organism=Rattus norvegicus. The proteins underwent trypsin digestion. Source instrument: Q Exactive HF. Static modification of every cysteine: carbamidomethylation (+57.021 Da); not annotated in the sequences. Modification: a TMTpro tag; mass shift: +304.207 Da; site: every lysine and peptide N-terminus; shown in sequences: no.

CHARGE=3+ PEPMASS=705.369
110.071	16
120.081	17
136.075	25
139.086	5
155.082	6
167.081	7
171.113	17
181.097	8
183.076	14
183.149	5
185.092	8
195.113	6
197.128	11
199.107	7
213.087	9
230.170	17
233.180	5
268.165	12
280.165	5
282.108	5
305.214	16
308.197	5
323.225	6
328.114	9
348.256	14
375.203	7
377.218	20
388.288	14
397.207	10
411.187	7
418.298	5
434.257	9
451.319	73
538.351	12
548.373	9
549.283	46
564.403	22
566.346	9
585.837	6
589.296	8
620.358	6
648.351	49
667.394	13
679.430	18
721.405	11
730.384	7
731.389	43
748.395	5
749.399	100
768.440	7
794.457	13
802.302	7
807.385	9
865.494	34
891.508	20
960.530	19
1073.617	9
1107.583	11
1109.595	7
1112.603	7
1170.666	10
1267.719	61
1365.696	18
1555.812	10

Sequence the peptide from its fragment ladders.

The 3+ precursor at m/z 705.369 corresponds to a neutral mass of 2113.085 Da.

Series: y; read from: C-terminus; start: water plus a proton (19.018):
y1 451.319: +432.301 = K(+304.21)
y2 564.403: +113.084 = L/I
y3 679.430: +115.027 = D
y4 794.457: +115.027 = D
y5 891.508: +97.051 = P
y ion 1365.696: +474.188 = a gap, left open
From the last y ion up to MH+: 748.40 = a gap, left open

b series, N-terminal residue first, counted from a proton (1.007):
b1 434.257: +433.250 = E with the terminal +304.21
b2 549.283: +115.026 = D
b3 648.351: +99.068 = V
b4 749.399: +101.048 = T

Combined: EDVT[474.188 Da]PDDLK. These steps give only the mass of each gap. L is written for L/I.

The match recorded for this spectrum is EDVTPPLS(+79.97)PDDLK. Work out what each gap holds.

The gap of 474.188 is PPLS(+79.97), calculated 474.188.
Whole peptide: calculated 2113.084 Da, measured 2113.085.

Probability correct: 99%
What each peak is:
171.113 TP-28 internal
181.097 TP-18 internal
185.092 PD-28 internal
195.113 PP internal
199.107 TP internal
213.087 PD internal
305.214 intact tag
308.197 PPL internal
328.114 PDD internal
434.257 b1
451.319 y1
549.283 b2
564.403 y2
585.837 y8-98(2+)
620.358 a3
648.351 b3
679.430 y3
721.405 a4
731.389 b4-18
749.399 b4
794.457 y4
891.508 y5
960.530 y6-98
1073.617 y7-98
1170.666 y8-98
1267.719 y9-98
1365.696 y9